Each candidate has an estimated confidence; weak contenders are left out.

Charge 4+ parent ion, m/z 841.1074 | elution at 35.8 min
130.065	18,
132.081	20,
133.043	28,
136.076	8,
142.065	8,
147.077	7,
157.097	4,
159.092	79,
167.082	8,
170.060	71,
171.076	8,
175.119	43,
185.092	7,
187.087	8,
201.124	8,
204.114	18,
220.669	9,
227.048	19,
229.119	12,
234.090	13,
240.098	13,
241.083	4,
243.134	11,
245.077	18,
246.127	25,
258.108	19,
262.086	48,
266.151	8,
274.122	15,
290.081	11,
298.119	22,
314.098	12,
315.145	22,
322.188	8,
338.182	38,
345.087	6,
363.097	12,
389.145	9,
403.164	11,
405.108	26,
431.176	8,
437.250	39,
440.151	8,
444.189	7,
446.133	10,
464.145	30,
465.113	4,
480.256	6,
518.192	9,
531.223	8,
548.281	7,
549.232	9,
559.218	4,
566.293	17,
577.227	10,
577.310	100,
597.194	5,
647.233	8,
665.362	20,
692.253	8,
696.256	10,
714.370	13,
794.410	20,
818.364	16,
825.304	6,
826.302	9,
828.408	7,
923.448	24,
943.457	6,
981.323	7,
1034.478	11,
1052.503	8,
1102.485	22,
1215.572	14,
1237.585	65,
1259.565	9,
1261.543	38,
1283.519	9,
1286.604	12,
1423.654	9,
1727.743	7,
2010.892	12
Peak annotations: y1 +R (175.119) | y2 +F (322.188) | y4 +GT (480.256) | y5 +P (577.310) | y6 +H (714.370) | y7 +N (828.408) | y9 +C(+57.02)N (1102.485) | y10 +I (1215.572) | y11 +A (1286.604) | y12 +H (1423.654) | y15 +C(+57.02)GS (1727.743) | y18 +PSV (2010.892) | b2 +TC(+57.02) (262.086) | b4 +SD (464.145) | b5 +I (577.227) | b6 +D (692.253) | b8 +EC(+57.02) (981.323) | b4-H2O (446.133) | b5-H2O (559.218) | a2 (234.090) | a5 (549.232) | internal C(+57.02)SD-H2O (345.087) | internal C(+57.02)SD (363.097) | internal EC(+57.02)L (403.164) | internal DEC(+57.02) (405.108) | internal SDID (431.176) | internal PSVC(+57.02) (444.189) | internal IDEC(+57.02) (518.192) | internal C(+57.02)LEQ (531.223) | imm. C(cam) (133.043)
Best hit: TC(+57.02)SDIDEC(+57.02)LEQPSVC(+57.02)GSHAIC(+57.02)NNHPGTFR (99%)
Modifications: carbamidomethylation on C2, carbamidomethylation on C8, carbamidomethylation on C15 and carbamidomethylation on C21
Molecular formula: C135H209N43O50S4
Error: -0.3 ppm
Protein match: Nidogen-1 (NID1, F6XH19)
Protein positions: 726-754
Organism: Equus caballus
Neutral mass: 3360.400 Da

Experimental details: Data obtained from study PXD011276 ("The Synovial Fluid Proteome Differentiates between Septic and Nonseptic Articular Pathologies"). Source species: Equus caballus. Sample details: material: synovial fluid; health: osteoarthritis; extract: ProteoMiner low-abundance protein enrichment, on-bead tryptic digest. Peptides were produced with trypsin as the protease. Instrument: Q Exactive.